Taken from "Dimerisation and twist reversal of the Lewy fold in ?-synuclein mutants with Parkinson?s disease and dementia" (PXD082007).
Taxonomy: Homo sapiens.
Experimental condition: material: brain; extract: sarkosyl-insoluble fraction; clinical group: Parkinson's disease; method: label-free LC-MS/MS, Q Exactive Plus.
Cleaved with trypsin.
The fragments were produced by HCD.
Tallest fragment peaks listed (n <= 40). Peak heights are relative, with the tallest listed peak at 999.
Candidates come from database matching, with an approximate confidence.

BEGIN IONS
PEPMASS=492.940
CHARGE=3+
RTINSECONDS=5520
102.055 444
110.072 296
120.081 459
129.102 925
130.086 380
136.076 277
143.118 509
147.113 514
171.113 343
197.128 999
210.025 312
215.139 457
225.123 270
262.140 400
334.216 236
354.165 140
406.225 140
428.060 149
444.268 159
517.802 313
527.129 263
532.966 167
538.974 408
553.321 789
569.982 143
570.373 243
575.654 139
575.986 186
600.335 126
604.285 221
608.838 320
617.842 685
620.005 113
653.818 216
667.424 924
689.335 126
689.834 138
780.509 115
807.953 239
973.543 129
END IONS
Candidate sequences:
1. ELEAFRLEVKDK - 99%
PTMs: none; Formula: C66H109N17O21; Monoisotopic mass: 1475.7984 Da; Explained intensity: 48%; Backbone bonds with an ion: 6 of 11; Organism: Homo sapiens; Neutral mass: 1475.798 Da; Order not shown by the fragments: E1-L2, R6-K10
Peak assignments: y1-H2O at 129.102 | y9^2 at 553.321 | y10^2 at 617.842 | y1 at 147.113 | immonium F at 120.081 | a2 at 215.139 | a1 at 102.055 | y2 at 262.140 | y1-NH3 at 130.086 | y10-H2O^2 at 608.838 | y8^2 at 517.802 | b2-H2O at 225.123 | y7^2 at 444.268 | b3-H2O at 354.165 | y5-H2O at 600.335